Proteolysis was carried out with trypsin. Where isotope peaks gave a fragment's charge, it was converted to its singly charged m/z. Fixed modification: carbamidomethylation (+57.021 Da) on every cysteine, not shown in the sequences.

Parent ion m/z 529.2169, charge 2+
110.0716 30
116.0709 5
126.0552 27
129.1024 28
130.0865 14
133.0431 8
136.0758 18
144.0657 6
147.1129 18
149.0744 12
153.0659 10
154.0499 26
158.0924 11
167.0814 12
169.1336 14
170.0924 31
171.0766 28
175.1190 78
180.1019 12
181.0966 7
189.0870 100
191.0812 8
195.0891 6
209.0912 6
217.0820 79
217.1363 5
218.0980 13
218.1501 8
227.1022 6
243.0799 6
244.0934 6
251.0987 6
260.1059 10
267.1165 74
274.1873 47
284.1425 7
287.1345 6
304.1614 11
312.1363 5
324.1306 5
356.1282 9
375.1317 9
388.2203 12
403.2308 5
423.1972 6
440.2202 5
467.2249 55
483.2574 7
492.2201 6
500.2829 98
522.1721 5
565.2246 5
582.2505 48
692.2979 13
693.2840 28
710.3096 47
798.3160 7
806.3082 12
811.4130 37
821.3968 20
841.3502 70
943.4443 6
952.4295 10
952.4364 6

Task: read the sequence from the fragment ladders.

The precursor's neutral mass is 1056.419 Da, given m/z 529.2169 and charge 2+.

Beginning at water plus a proton (19.018), read the y ions from the C-terminus:
y1 175.1190: +156.1012 = R
y2 304.1614: +129.0424 = E
y3 467.2249: +163.0635 = Y
y4 582.2505: +115.0256 = D
y5 710.3096: +128.0591 = Q
y6 841.3502: +131.0406 = M
The gap from the last y ion to the whole peptide (MH+) is 216.08, which corresponds to a gap consistent with D + T, or E + S

Result: (216.08 Da)MQDYER, incomplete where a mass is shown.

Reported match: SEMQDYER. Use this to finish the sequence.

- SE: calculated 216.075, observed 216.08
Total: 1056.418 Da calculated, 1056.419 Da from the precursor.

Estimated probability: 0.99
Peak annotations: y1 (175.12), y2 (304.16), y3 (467.22), y4 (582.25), y5 (710.31), y6 (841.35), b2 (217.08), y1-NH3 (158.09), y2-NH3 (287.13), y4-NH3 (565.22), y5-H2O (692.30), y5-NH3 (693.28), a2 (189.09), int QD (244.09), int MQ (260.11), int MQD (375.13), immonium Y (136.08)